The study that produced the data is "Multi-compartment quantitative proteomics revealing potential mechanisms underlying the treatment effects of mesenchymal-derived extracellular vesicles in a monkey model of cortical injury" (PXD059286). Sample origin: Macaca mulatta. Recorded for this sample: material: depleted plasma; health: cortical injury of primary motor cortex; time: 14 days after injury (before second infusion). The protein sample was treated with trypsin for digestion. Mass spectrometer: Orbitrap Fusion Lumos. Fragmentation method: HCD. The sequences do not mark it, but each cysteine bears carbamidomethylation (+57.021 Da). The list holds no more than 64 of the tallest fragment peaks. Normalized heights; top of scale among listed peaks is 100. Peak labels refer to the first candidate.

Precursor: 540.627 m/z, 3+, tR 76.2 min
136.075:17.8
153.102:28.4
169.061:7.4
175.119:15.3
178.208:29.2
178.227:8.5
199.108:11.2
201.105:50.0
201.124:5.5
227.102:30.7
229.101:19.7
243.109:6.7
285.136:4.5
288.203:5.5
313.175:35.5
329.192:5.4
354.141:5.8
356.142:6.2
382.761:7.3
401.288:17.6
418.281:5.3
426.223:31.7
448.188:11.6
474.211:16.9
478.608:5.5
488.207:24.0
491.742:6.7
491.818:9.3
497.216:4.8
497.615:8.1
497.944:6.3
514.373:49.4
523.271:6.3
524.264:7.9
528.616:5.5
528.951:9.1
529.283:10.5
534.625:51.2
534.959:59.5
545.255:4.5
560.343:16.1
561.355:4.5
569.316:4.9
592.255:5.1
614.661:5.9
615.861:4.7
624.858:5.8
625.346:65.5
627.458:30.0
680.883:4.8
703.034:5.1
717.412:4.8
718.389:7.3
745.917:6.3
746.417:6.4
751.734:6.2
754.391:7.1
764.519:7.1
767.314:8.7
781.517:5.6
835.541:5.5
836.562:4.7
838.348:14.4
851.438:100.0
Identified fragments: 169.061 b(2)-H2O, 175.119 y(1), 243.109 internal-GGQ, 288.203 y(2), 354.141 b(4)-H2O, 382.761 y(6)++, 401.288 y(3), 418.281 y(7)++, 478.608 y(12)+++, 488.207 b(9)-H2O++, 491.818 y(8)++, 497.216 b(9)++, 497.615 y(13)+++, 514.373 y(4), 534.625 p-H2O+++, 534.959 p-NH3+++, 560.343 y(9)++, 615.861 y(10)-H2O++, 624.858 y(10)++, 627.458 y(5), 717.412 y(12)++, 745.917 y(13)++, 746.417 y(13)++ isotope, 764.519 y(6), 767.314 b(7)-H2O, 835.541 y(7), 838.348 b(8)-H2O
Putative IDs:
1) EGGQEHFAHLLILR: confident
Formula: C73H114N22O20; Calculated mass: 1618.8580 Da; Explained intensity: 40%; Backbone bonds with an ion: 12 of 13; Precursor neutral mass: 1618.859 Da; Cleavage: one end was not made by the enzyme; Residues whose order the peaks leave open: G3-Q4